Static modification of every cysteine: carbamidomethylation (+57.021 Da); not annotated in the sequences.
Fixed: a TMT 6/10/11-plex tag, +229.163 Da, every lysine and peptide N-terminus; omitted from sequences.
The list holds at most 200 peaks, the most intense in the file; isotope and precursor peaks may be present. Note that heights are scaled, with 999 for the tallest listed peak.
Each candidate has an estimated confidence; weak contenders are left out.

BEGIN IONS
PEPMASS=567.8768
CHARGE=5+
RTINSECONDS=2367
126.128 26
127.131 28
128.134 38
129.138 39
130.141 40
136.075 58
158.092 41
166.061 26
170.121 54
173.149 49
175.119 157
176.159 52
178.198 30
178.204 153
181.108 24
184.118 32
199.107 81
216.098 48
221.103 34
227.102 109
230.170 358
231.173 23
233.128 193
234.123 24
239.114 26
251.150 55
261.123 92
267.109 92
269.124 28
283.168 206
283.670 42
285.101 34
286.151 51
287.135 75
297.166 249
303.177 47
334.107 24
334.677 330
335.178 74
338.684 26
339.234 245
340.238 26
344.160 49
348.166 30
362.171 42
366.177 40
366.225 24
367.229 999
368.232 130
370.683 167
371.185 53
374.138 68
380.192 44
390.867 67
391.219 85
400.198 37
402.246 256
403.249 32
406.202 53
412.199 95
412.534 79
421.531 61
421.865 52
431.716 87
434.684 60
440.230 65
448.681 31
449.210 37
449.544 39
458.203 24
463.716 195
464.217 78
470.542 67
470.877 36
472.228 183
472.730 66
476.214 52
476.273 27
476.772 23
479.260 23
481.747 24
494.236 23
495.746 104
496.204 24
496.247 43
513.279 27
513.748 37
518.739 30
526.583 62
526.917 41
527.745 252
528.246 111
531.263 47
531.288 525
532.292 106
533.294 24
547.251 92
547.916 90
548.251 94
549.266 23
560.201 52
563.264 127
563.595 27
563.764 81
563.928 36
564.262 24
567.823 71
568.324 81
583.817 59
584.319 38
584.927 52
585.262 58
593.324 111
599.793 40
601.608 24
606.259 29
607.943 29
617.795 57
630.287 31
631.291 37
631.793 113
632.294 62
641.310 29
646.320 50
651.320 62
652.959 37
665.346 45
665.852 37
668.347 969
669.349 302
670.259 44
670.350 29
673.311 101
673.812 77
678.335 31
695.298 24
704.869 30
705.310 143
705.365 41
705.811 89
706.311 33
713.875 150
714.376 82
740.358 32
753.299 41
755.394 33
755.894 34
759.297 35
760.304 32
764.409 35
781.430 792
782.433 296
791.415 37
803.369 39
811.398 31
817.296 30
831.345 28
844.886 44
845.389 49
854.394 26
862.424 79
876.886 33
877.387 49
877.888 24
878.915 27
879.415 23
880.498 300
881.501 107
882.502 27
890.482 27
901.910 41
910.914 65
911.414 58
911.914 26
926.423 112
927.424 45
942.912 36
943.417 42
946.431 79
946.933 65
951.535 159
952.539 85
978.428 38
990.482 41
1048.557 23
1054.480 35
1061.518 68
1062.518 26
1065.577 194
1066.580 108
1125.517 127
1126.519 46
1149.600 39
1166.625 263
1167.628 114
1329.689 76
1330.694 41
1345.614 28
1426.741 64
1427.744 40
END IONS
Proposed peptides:
1. HPEM[+15.9949]ADQAHM[+15.9949]PYTNAVIHEVQR	99%
Precursor mass error: +1.6 ppm | Explained intensity: 77%
Assigned peaks:
126.128: tag reporter
127.131: tag reporter
128.134: tag reporter
129.138: tag reporter
130.141: tag reporter
136.075: Y immonium
158.092: y1-17
175.119: y1
184.118: b1(2+)
199.107: int. PE-28
216.098: int. TN
227.102: int. PE
230.170: intact tag
231.173: intact tag M+1
233.128: int. PY-28
239.114: int. HE-28
251.150: int. IH
261.123: int. PY
267.109: int. HE
269.124: int. TNA-18
285.101: int. HM[+15.9949]
286.151: y2-17
287.135: int. TNA
297.166: b3(2+)
303.177: y2
334.107: int. M[+15.9949]AD
334.677: y5(2+)
335.178: y5(2+) M+1
339.234: a1
340.238: a1 M+1
344.160: int. PYT-18
348.166: int. HEV-18
362.171: int. PYT
366.177: int. HEV
367.229: b1
368.232: b1 M+1
370.683: b4(2+)
371.185: b4(2+) M+1
374.138: int. PEM[+15.9949]
380.192: int. IHE
391.219: y6(2+)
402.246: y3
403.249: y3 M+1
406.202: b5(2+)
421.531: b9(3+)
421.865: b9(3+) M+1
463.716: b6(2+)
464.217: b6(2+) M+1
470.542: b10(3+)
470.877: b10(3+) M+1
476.214: int. PYTN
476.273: y8(2+)
476.772: y8(2+) M+1
479.260: int. VIHE
494.236: int. HEVQ
513.279: y4-18
518.739: b7-18(2+)
527.745: b7(2+)
528.246: b7(2+) M+1
531.288: y4
532.292: y4 M+1
533.294: y4 M+2
547.251: int. PYTNA
560.201: int. PEM[+15.9949]AD
563.264: b8(2+)
563.764: b8(2+) M+1
564.262: b8(2+) M+2
583.817: y10(2+)
584.319: y10(2+) M+1
593.324: b3
631.793: b9(2+)
632.294: b9(2+) M+1
646.320: int. PYTNAV
651.320: y5-17
665.346: y11(2+)
665.852: y11(2+) M+1
668.347: y5
669.349: y5 M+1
670.350: y5 M+2
704.869: y12-18(2+)
705.310: b10(2+)
705.365: y12-17(2+)
705.811: b10(2+) M+1
706.311: b10(2+) M+2
713.875: y12(2+)
714.376: y12(2+) M+1
740.358: b4
764.409: y6-17
781.430: y6
782.433: y6 M+1
811.398: b5
862.424: b6-64
876.886: b13-18(2+)
877.387: b13-17(2+)
877.888: b13-17(2+) M+1
880.498: y7
881.501: y7 M+1
882.502: y7 M+2
926.423: b6
927.424: b6 M+1
942.912: b14(2+)
943.417: b14(2+) M+1
951.535: y8
952.539: y8 M+1
978.428: b15(2+)
990.482: b7-64
1048.557: y9-17
1054.480: b7
1061.518: b8-64
1062.518: b8-64 M+1
1065.577: y9
1066.580: y9 M+1
1125.517: b8
1126.519: b8 M+1
1149.600: y10-17
1166.625: y10
1167.628: y10 M+1
1329.689: y11
1330.694: y11 M+1
1345.614: b10-64
1426.741: y12
1427.744: y12 M+1

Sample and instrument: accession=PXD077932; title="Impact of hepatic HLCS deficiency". Source species: Mus musculus. Sample details: run type: fraction series; material: liver; genotype: Hlcs floxed; time: 24 h fasted; tmt mix: eGFP-injected control and iCre-injected Hlcs liver knockout; fraction: 24. Digestion: trypsin. Peptides were fragmented with HCD and the spectra were recorded on Orbitrap Fusion Lumos.